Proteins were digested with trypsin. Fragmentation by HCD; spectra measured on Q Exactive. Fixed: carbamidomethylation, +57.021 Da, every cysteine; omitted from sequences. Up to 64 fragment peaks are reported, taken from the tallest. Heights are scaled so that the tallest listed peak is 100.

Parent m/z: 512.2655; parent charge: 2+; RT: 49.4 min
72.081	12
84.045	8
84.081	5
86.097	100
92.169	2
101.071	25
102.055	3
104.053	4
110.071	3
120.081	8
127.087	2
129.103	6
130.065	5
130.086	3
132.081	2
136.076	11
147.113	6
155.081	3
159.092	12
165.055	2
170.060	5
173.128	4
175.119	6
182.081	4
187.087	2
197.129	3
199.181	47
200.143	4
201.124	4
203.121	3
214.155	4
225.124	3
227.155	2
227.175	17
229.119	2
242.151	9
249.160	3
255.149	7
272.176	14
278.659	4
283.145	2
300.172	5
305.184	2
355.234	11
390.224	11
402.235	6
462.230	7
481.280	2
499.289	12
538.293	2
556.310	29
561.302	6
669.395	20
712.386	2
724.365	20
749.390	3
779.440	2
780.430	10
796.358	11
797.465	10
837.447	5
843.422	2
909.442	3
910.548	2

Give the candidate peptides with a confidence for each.
WLYVGTER
Confidence in the match: very high, 99%

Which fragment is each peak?
Imm-V (72.081) | Imm-E-H2O (84.045) | Imm-L/I (86.097) | Imm-E (102.055) | Imm-Y (136.076) | Imm-W (159.092) | y_1 (175.119) | a_2 (272.176) | b_2 (300.172) | y_4 (462.230) | y_5 (561.302) | y_6 (724.365) | y_7 (837.447)
Probable second peptide in the scan: ILQLGPPGTK/2 at m/z 512.32, with y_1 (147.113) | b_2 (227.175) | y_3 (305.184) | b_3 (355.234) | y_4 (402.235) | y_5 (499.289) | y_6 (556.310) | y_7 (669.395)